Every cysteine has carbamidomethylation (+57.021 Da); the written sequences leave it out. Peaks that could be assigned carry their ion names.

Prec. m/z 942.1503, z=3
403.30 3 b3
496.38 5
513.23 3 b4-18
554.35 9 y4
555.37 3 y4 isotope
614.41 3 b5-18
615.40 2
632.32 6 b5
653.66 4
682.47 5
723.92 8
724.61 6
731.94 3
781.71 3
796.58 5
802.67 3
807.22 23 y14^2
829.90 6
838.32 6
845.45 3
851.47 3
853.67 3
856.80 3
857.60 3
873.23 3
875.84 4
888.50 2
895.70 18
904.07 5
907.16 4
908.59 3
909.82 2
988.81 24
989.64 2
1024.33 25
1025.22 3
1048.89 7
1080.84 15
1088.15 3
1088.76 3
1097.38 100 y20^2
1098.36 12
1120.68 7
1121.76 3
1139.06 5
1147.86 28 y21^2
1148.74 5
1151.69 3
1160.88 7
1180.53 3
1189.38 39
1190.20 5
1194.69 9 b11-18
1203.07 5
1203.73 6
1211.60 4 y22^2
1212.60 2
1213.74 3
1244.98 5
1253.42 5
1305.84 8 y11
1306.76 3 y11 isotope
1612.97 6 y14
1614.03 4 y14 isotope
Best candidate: [Formyl]-LNFQTPGMASHPPIPILELADHIER (prob. 35%) or something unlisted (prob. 65%)

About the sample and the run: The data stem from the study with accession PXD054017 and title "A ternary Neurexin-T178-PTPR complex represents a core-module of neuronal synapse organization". Organisms in this study: Mus musculus and Rattus norvegicus. Sample conditions: material: brain membrane fraction; treatment: affinity purification with anti-NRX1-3; method: Orbitrap Elite, CID top10. The proteins had been digested by trypsin. The data were collected using CID fragmentation. Fragments were measured at unit resolution, so match them within 0.5 m/z.